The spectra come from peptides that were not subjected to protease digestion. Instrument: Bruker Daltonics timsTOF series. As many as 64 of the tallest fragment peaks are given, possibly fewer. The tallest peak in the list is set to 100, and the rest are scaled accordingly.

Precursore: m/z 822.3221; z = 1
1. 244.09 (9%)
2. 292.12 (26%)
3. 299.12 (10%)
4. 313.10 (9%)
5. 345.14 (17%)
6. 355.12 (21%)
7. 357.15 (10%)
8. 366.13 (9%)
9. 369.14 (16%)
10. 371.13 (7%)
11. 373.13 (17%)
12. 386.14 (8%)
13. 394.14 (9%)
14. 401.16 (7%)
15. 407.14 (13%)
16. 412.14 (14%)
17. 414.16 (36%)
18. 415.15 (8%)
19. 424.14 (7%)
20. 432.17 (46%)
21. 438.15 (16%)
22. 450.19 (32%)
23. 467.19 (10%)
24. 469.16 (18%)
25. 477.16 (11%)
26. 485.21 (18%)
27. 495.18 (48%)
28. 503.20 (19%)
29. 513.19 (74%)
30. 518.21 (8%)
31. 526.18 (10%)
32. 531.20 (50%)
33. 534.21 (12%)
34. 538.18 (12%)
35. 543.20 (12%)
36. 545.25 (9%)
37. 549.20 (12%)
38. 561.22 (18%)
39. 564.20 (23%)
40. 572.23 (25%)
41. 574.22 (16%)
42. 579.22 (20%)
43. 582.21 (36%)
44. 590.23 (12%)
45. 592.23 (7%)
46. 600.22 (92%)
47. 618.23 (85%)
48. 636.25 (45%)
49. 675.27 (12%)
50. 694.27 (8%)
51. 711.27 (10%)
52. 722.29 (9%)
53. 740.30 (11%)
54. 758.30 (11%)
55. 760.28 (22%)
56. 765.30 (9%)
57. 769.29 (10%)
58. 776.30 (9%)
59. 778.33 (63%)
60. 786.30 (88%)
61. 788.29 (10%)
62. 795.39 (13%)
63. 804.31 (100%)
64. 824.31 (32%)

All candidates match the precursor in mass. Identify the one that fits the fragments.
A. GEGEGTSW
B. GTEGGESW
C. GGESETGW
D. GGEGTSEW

Final answer: A, GEGEGTSW.

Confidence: confident, 99%
What each peak is: b3 (244.09) | y2 (292.12) | a4 (345.14) | b4-H2O (355.12) | b4 (373.13) | b5-H2O (412.14) | y4 (450.19) | a6 (503.20) | b6-H2O (513.19) | b6 (531.20) | y5-H2O (561.22) | y5 (579.22) | a7 (590.23) | b7-H2O (600.22) | b7 (618.23) | y6 (636.25) | y7 (765.30) | precursor-H2O (804.31)